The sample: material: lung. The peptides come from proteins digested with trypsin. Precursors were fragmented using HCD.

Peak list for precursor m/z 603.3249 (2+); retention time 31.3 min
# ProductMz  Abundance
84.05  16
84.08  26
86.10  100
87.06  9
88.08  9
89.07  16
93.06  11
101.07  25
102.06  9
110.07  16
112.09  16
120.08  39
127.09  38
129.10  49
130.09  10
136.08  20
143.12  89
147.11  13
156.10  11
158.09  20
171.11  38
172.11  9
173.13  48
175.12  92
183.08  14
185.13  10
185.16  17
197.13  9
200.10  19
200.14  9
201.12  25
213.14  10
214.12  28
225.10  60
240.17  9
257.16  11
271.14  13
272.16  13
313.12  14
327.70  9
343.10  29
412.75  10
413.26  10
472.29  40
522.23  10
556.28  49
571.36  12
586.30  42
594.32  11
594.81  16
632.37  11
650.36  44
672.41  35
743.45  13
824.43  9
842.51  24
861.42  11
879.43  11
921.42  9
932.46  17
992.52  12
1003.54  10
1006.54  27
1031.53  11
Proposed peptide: (cam)-RLNDFASAVR
Conf.: 0.80
Measured neutral mass: 1204.635 Da
Ion assignments:
86.10,L/I immonium
87.06,N immonium
112.09,R-NH3 immonium
120.08,F immonium
158.09,y1-NH3
175.12,y1
257.16,y2-NH3
413.26,a3
556.28,b4
594.32,precursor-H2O 2+
594.81,precursor-NH3 2+
650.36,y6
861.42,b7
879.43,y8
932.46,b8
992.52,y9
1003.54,a9
1031.53,b9